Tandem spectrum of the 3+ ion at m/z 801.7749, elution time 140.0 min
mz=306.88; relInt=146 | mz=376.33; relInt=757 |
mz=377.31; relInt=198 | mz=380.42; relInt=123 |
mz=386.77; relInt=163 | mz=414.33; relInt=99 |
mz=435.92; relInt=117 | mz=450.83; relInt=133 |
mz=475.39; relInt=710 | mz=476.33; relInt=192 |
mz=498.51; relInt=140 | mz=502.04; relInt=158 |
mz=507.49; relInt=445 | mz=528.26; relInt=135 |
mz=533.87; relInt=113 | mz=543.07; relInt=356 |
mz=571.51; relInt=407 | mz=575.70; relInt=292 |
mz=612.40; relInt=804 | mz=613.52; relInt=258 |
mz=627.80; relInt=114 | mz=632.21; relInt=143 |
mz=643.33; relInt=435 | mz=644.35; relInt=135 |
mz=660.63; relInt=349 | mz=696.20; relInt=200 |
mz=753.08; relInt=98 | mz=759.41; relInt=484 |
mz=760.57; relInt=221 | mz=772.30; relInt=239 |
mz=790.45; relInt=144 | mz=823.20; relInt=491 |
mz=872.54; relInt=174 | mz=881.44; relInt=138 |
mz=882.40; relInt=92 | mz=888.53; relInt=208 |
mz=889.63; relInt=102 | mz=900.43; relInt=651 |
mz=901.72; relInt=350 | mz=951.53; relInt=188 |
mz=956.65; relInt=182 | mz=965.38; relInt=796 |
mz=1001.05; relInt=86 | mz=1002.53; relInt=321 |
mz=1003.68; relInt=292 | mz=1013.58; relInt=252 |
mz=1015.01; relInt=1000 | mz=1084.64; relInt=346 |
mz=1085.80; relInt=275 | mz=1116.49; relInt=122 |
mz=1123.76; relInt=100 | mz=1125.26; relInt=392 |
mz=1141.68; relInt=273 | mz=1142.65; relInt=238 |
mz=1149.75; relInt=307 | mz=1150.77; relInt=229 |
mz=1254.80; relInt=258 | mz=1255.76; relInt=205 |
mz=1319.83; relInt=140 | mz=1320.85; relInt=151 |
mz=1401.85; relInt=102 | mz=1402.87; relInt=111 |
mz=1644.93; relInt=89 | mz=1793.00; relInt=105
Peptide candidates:
1. [+229.1629]-ALNDEQLAGLFNEFHVK[+229.1629] | secure
Mods: a TMT 6/10/11-plex tag on the N-terminus and a TMT 6/10/11-plex tag on K17
Elemental formula: C104[13C]8H173N25[15N]2O31
Calculated monoisotopic mass: 2402.3000 Da
Share of listed intensity explained: 83%
Protein match: Single-stranded TG1-3 DNA-binding protein (PAPYR_3937, A0ABQ8UKZ5)
Protein's organism: Paratrimastix pyriformis
Peptide ends: one end was not made by the enzyme
Fragment annotation: {"y3++": 306.88, "y1": 376.33, "y1 13C": 377.31, "y4++": 380.42, "b2": 414.33, "b6++": 450.83, "y2": 475.39, "y2 13C": 476.33, "y6++ or y11+++": 502.04, "b7++": 507.49, "b3": 528.26, "b8-H2O++": 533.87, "b8++": 543.07, "b9++": 571.51, "y7++": 575.70, "y3": 612.40, "y3 13C": 613.52, "b10++": 627.80, "y8++": 632.21, "b4": 643.33, "b4 13C": 644.35, "y9++": 660.63, "y10++": 696.20, "y4": 759.41, "y4 13C": 760.57, "b5": 772.30, "b13++": 823.20, "y13++": 881.44, "y5": 888.53, "y5 13C": 889.63, "b6": 900.43, "b15++": 965.38, "y6": 1002.53, "b7": 1013.58, "b16++": 1015.01, "b8": 1084.64, "b8 13C": 1085.80, "b9": 1141.68, "b9 13C": 1142.65, "y7": 1149.75, "y7 13C": 1150.77, "b10": 1254.80, "b10 13C": 1255.76, "y9": 1319.83, "b11": 1401.85, "b11 13C": 1402.87, "b13": 1644.93}

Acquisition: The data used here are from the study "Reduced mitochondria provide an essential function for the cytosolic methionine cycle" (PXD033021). In terms of species, the sample is from Paratrimastix pyriformis. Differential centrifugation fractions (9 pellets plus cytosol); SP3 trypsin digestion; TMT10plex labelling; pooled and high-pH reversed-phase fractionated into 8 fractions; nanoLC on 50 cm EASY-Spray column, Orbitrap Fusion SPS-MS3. Sample details: material: cells; tmt channels: differential centrifugation subcellular fractions (LOPIT). The enzyme used for digestion was trypsin. These are CID spectra acquired on Orbitrap Fusion. Expect fragment mass errors of up to 0.5 m/z.